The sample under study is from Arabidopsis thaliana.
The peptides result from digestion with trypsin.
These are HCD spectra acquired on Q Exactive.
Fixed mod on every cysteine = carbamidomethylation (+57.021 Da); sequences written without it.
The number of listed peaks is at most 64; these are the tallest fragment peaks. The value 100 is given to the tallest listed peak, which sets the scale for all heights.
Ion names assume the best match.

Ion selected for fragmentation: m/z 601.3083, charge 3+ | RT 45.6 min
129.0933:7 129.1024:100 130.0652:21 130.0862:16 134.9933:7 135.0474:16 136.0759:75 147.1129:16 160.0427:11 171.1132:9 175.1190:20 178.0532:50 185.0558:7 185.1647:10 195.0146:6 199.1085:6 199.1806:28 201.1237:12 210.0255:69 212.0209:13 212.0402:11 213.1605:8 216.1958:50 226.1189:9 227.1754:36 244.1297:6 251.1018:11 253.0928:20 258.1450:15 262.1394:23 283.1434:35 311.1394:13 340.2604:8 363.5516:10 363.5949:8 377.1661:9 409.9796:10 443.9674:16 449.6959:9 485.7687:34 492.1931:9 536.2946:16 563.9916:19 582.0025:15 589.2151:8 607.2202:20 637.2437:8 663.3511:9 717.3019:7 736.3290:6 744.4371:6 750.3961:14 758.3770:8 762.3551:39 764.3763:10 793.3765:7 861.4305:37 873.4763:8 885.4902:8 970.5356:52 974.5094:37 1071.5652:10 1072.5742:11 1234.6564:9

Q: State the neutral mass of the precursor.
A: 1800.903 Da, found by subtracting 1.00728 from the m/z and multiplying the difference by 3.

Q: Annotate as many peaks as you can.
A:
y(1)	175.1190
y(6)	744.4371
y(7)	873.4763
y(8)	970.5356
y(8) 2+	485.7687
y(9)	1071.5652
y(9) 2+	536.2946
y(10)	1234.6564
b(3)	258.1450
y(12)-NH3 2+	764.3763
imm(Y)	136.0759
y(9) isotope	1072.5742

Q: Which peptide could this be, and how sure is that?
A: SGIYFYTPEQEKLAR
Confidence: near certain

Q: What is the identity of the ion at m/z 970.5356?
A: Assignment for m/z 970.5356: y(8), i.e. the last 8 residues (PEQEKLAR), charge 1+.